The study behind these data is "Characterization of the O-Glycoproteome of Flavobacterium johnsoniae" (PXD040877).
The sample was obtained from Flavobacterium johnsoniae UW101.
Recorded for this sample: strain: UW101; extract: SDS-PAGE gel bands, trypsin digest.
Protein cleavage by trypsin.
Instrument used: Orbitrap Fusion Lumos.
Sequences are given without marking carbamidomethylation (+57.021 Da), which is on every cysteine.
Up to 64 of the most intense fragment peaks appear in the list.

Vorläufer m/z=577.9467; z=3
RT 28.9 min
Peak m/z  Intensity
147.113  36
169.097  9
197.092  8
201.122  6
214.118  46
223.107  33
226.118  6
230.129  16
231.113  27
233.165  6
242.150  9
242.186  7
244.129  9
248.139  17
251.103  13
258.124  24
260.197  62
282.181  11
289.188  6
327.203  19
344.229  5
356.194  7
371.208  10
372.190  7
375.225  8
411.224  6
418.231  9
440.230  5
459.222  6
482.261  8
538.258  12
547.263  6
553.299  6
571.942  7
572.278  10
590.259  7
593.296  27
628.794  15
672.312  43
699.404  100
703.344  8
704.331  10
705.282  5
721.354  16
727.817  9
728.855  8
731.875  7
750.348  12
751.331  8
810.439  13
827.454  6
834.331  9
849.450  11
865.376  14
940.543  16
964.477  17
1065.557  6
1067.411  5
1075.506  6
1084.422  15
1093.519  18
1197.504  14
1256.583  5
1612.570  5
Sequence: QFISYEDKQSMDLK - 99%
Precursor error: -0.2 ppm
Matched intensity: 55%
From protein: Chitinase ChiA (chiA, A5FB63)
Species: Flavobacterium johnsoniae
Observed mass: 1730.818 Da
Stretches of unproven order: Q1-F2, S10-M11
Assigned peaks:
147.113 → y1
260.197 → y2
375.225 → y3
593.296 → y5
721.354 → y6
849.450 → y7
964.477 → y8
1093.519 → y9
547.263 → y9++
1256.583 → y10
628.794 → y10++
672.312 → y11++
728.855 → y12++
242.186 → y2-H2O
703.344 → y6-H2O
704.331 → y6-NH3
1075.506 → y9-H2O
538.258 → y9-H2O++
258.124 → b2-H2O
371.208 → b3-H2O
372.190 → b3-NH3
459.222 → b4-NH3
750.348 → b6-H2O
751.331 → b6-NH3
865.376 → b7-H2O
727.817 → b12-H2O++
248.139 → a2
571.942 → precursor-H2O+++
201.122 → internal IS
223.107 → internal SY-CO
244.129 → internal DK
251.103 → internal SY
572.278 → precursor-H2O+++ iso1
Likely also present: VNLQPAIEAAK [z=2] - b2 214.118, y3 289.188, b3 327.203, y4 418.231, y7 699.404, y9 940.543